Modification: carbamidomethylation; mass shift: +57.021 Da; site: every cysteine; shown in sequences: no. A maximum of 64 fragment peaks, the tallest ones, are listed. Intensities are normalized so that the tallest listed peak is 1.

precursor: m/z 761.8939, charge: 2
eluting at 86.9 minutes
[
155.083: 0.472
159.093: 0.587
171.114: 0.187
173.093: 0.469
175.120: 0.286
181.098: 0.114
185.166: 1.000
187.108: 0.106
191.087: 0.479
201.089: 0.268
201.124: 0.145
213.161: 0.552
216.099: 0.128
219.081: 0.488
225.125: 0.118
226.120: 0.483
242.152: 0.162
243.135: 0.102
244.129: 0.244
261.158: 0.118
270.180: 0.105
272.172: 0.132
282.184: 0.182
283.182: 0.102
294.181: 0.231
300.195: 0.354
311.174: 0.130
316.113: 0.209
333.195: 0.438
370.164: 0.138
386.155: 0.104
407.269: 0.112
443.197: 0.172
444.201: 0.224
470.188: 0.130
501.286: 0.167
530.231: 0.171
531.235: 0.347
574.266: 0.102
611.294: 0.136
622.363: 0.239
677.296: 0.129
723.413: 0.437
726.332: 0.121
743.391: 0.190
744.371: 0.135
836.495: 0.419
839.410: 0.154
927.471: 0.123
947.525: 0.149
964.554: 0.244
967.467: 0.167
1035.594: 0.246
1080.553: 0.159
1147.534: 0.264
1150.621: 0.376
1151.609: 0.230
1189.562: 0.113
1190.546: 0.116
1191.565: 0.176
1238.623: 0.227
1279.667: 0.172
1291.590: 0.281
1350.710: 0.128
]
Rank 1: ATAEDAQLTSQLFK (prob. 99%)
Formula: C66H107N17O24
Monoisotopic mass: 1521.7675 Da
Mass error: +3.8 ppm
Share of listed intensity explained: 30%
Bond coverage: 10 of 13
Peak assignments:
[
155.083: 0.472 <b(2)-H2O+>
159.093: 0.587 <unknown>
171.114: 0.187 <unknown>
173.093: 0.469 <b(2)+>
175.120: 0.286 <unknown>
181.098: 0.114 <unknown>
185.166: 1.000 <unknown>
187.108: 0.106 <unknown>
191.087: 0.479 <unknown>
201.089: 0.268 <unknown>
201.124: 0.145 <unknown>
213.161: 0.552 <unknown>
216.099: 0.128 <unknown>
219.081: 0.488 <unknown>
225.125: 0.118 <unknown>
226.120: 0.483 <b(3)-H2O+>
242.152: 0.162 <unknown>
243.135: 0.102 <unknown>
244.129: 0.244 <b(3)+>
261.158: 0.118 <unknown>
270.180: 0.105 <unknown>
272.172: 0.132 <unknown>
282.184: 0.182 <unknown>
283.182: 0.102 <unknown>
294.181: 0.231 <y(2)+>
300.195: 0.354 <unknown>
311.174: 0.130 <unknown>
316.113: 0.209 <unknown>
333.195: 0.438 <unknown>
370.164: 0.138 <unknown>
386.155: 0.104 <unknown>
407.269: 0.112 <y(3)+>
443.197: 0.172 <unknown>
444.201: 0.224 <unknown>
470.188: 0.130 <b(5)-H2O+>
501.286: 0.167 <unknown>
530.231: 0.171 <unknown>
531.235: 0.347 <unknown>
574.266: 0.102 <unknown>
611.294: 0.136 <unknown>
622.363: 0.239 <y(5)+>
677.296: 0.129 <unknown>
723.413: 0.437 <y(6)+>
726.332: 0.121 <unknown>
743.391: 0.190 <unknown>
744.371: 0.135 <unknown>
836.495: 0.419 <y(7)+>
839.410: 0.154 <unknown>
927.471: 0.123 <unknown>
947.525: 0.149 <y(8)-NH3+>
964.554: 0.244 <y(8)+>
967.467: 0.167 <unknown>
1035.594: 0.246 <y(9)+>
1080.553: 0.159 <unknown>
1147.534: 0.264 <unknown>
1150.621: 0.376 <y(10)+>
1151.609: 0.230 <unknown>
1189.562: 0.113 <unknown>
1190.546: 0.116 <unknown>
1191.565: 0.176 <unknown>
1238.623: 0.227 <unknown>
1279.667: 0.172 <y(11)+>
1291.590: 0.281 <unknown>
1350.710: 0.128 <y(12)+>
]

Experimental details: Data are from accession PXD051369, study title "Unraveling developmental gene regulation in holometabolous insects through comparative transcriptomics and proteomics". The sample under study is from Bombyx mori. Sample details: material: whole animal; time: egg, freshly laid (white); stage: egg. The proteins underwent trypsin digestion. Instrument = Orbitrap Exploris 480; fragmentation = HCD.